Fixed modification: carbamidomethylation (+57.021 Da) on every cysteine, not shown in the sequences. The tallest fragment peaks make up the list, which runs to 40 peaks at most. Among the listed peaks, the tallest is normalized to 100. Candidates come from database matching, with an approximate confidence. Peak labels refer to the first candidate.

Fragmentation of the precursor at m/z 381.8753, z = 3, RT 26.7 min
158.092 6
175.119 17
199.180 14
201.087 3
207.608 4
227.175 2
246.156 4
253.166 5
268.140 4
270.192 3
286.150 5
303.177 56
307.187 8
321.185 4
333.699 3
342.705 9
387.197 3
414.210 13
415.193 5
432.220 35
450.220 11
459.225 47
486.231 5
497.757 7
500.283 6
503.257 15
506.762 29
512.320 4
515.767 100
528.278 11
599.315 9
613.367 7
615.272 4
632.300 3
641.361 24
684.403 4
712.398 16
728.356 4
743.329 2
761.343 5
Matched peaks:
y1 175.119
y2 246.156
y3 303.177
y4 432.220
y5 503.257
y6 632.300
y7 761.343
y8++ 459.225
y9++ 515.767
b2 227.175
b4 512.320
b5 641.361
b5++ 321.185
b6 712.398
y1-NH3 158.092
y3-NH3 286.150
y4-H2O 414.210
y4-NH3 415.193
y4-H2O++ 207.608
y5-NH3 486.231
y6-NH3 615.272
y7-H2O 743.329
y8-H2O++ 450.220
y9-H2O++ 506.762
a2 199.180
a5 613.367
a6 684.403
EA internal 201.087
LR internal 270.192
LREE internal 528.278
Leading candidate: LLREEAEGAR
Conf.: high, 99%
Elemental formula: C47H82N16O17; Calculated monoisotopic mass: 1142.6044 Da; Bonds covered: 9 of 9

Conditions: Biological source: Homo sapiens. Protein digestion was performed with trypsin. Fragmentation | HCD.